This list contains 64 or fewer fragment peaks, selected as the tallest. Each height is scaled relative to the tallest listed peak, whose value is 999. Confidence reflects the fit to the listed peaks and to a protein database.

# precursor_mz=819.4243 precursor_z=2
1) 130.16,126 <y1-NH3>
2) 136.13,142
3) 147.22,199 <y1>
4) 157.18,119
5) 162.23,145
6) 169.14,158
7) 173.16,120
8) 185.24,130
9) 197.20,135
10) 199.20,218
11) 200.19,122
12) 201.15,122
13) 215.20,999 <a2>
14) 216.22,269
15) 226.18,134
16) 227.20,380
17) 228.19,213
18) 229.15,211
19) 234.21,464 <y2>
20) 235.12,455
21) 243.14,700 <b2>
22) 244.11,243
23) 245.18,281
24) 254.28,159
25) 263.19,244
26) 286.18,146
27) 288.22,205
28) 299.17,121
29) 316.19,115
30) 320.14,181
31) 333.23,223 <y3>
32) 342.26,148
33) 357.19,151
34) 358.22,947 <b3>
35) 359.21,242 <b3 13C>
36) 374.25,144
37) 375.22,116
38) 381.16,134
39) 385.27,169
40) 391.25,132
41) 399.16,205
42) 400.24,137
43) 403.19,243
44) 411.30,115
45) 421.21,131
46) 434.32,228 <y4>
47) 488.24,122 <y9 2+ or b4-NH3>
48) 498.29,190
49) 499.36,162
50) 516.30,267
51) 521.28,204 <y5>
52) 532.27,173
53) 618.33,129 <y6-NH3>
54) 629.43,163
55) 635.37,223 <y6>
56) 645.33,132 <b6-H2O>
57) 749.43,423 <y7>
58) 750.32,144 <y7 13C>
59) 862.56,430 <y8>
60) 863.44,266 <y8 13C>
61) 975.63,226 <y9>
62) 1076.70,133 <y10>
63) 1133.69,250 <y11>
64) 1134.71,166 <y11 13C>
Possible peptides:
1. LEDFGTIINNSTVSK - 99%
Modifications: none; Chemical formula: C71H116N18O26; Precursor error: +2.0 ppm; Matched intensity: 48%; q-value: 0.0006; Protein match: Mitochondrial import receptor subunit TOM70 (726081, A0A7M7FYV5); Organism: Apis mellifera; Precursor neutral mass: 1636.834 Da

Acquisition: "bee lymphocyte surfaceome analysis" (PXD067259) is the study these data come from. Species: Apis mellifera. Sample details: material: hemocytes; extract: cell-surface tryptic shaving peptides. The digestion used trypsin. Acquisition: HCD on Orbitrap Exploris 240. Expect fragment mass errors of up to 0.5 m/z.